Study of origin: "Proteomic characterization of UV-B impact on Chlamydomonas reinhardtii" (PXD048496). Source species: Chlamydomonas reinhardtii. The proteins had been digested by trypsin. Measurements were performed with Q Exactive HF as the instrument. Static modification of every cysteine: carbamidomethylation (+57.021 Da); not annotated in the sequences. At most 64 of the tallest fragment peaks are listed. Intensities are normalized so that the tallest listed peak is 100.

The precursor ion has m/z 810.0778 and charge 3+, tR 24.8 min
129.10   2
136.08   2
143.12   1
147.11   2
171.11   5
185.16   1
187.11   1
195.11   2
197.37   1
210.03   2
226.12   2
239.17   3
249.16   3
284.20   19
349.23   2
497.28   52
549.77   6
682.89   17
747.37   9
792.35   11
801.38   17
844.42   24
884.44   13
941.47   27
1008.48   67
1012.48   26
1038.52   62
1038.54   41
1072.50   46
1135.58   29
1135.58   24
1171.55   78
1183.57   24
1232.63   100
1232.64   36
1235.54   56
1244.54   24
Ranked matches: {"GDGHTVTSVSALAPPPPPAASSGAGAR": "90%"}
Modifications: none
Monoisotopic mass: 2427.2142 Da
Error: -1.1 ppm
Share of listed intensity explained: 22%
Protein's organism: Chlamydomonas reinhardtii
Precursor neutral mass: 2427.212 Da
Marked peaks:
y9 747.37
y10 +P 844.42
y11 +P 941.47
y12 +P 1038.54
y13 +P 1135.58
y14 +P 1232.64
b11 1012.48